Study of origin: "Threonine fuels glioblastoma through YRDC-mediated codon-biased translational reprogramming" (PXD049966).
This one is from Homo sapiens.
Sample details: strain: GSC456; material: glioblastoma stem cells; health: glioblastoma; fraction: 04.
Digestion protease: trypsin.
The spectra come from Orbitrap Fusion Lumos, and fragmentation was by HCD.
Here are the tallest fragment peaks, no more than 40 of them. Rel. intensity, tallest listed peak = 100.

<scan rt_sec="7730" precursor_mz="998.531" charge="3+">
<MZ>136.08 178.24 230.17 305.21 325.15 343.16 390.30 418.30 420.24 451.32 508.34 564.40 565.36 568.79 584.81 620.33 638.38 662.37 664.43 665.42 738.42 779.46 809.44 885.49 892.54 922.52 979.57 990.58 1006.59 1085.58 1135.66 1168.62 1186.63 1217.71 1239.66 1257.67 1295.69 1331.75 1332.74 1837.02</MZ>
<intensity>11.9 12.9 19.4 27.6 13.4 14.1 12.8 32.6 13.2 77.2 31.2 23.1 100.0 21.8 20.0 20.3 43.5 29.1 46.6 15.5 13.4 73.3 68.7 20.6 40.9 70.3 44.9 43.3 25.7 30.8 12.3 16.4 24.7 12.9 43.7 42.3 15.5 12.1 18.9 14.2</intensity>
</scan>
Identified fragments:
y1: 451.32
y2: 508.34
y3: 565.36
y4: 664.43
y5: 779.46
y6: 892.54
y7: 979.57
y9: 1135.66
y10: 1295.69
b1: 420.24
b3: 662.37
b4: 809.44
b5: 922.52
b6: 1085.58
b7: 1186.63
b8: 1257.67
b7-H2O: 1168.62
b8-H2O: 1239.66
APSS internal: 343.16
Y immonium: 136.08
cleaved tag: 305.21
Peptide call: (tmtpro)-DIEFIYTAPSSAVC(cam)GVSLDVGGK(tmtpro) (confident, 99%)
Theoretical neutral mass: 2992.5713 Da
Protein: Metalloproteinase inhibitor 2 (TIMP2, P16035)
Residues: 85-107
Protein's organism: Homo sapiens
Observed mass: 2992.571 Da